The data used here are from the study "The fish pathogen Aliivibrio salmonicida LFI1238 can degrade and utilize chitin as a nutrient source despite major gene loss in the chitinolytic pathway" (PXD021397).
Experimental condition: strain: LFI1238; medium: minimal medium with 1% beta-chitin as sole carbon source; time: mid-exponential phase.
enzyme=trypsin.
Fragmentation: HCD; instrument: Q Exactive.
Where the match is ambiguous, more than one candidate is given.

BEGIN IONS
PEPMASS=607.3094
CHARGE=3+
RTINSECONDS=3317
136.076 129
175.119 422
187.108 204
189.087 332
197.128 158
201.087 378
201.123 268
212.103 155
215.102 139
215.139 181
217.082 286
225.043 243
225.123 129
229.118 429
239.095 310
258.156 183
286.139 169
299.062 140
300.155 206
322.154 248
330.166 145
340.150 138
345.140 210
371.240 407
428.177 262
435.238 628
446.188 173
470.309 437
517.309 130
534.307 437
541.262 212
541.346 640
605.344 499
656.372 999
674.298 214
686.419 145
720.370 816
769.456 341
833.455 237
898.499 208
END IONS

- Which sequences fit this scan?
  SEQTIDLAELDAVLM[Oxidation]R (0.99)

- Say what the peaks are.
  y6-CH4SO	656.37
y6	720.37
y5-CH4SO	541.35
y3	435.24
y5	605.34
y4-CH4SO	470.31
y4	534.31
ID internal	229.12
y1	175.12
y3-CH4SO	371.24
AE internal	201.09
y7-CH4SO	769.46
a2	189.09
b2	217.08
ID-CO internal	201.12
b4-H2O	428.18
y2	322.15
y7	833.46
b6	674.30
b5-H2O	541.26
b3	345.14
y8-CH4SO	898.50
DLA internal	300.16
y2-CH4SO	258.16
TI internal	215.14
b4	446.19
DAV internal	286.14
TI-H2O internal	197.13
TID internal	330.17

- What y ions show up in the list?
  y1, y2, y3, y4, y5, y6 and y7.

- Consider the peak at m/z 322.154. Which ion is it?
  The annotation at m/z 322.154 is y2, which stands for the last 2 residues (MR), charge 1+.

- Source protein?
  Glutathione synthetase (gshB, B6EMV4), residues 81 to 96.

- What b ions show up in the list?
  b2, b3, b4 and b6.